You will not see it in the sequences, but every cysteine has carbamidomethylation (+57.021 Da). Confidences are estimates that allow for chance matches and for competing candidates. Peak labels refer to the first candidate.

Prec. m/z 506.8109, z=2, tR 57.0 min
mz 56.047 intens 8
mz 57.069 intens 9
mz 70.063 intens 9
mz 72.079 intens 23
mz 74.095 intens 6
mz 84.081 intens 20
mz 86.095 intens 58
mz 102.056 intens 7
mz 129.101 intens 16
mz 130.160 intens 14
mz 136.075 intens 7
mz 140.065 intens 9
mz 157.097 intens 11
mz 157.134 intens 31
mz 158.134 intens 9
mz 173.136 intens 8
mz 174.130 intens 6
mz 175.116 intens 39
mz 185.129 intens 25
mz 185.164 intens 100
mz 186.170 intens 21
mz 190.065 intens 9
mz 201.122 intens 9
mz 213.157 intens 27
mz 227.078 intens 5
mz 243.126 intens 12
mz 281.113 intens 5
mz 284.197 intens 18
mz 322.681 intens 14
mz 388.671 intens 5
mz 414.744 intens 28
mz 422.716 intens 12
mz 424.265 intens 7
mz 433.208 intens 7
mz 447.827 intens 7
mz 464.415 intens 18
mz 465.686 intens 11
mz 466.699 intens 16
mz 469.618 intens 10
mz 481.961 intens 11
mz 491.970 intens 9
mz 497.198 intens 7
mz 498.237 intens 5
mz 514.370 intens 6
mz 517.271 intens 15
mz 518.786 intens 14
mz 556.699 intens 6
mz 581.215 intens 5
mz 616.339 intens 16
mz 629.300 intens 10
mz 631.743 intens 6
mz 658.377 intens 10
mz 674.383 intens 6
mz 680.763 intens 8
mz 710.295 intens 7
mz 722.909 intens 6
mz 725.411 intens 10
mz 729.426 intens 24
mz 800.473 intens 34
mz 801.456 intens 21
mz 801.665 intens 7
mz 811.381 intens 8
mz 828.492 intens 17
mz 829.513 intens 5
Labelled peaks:
ion	m/z
y1 +R	175.116
y4 +NDL	517.271
y5 +V	616.339
y6 +L	729.426
y7 +A	800.473
b2 +LV	213.157
b3 +A	284.197
b7	725.411
a2	185.164
imm(V)	72.079
imm(L/I)	86.095
ID: LVALVNDLR - 0.99
Modified residues: none
Molecular formula: C45H81N13O13
Theoretical neutral mass: 1011.6077 Da
Mass error: -0.4 ppm
Bonds covered: 6 of 8
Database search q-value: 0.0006
Protein: Alpha-ketoglutarate-dependent dioxygenase AlkB-like domain-containing protein (L484_019288, W9S2C1)
Residues: 292-300
Observed mass: 1011.607 Da
Residues whose order the peaks leave open: L1-V2, N6-D7

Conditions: Sampled organism(s): Morus alba. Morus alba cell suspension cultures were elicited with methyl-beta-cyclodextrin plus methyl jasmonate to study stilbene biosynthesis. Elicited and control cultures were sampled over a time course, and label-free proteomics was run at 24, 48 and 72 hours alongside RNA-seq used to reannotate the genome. Sample conditions: material: suspension culture cells; extract: total protein, phenol extraction, tryptic digest; treatment: control (unelicited); time: 24 h. Protease used: trypsin. Precursors were fragmented using CID; instrument: 6550 iFunnel Q-TOF LC/MS.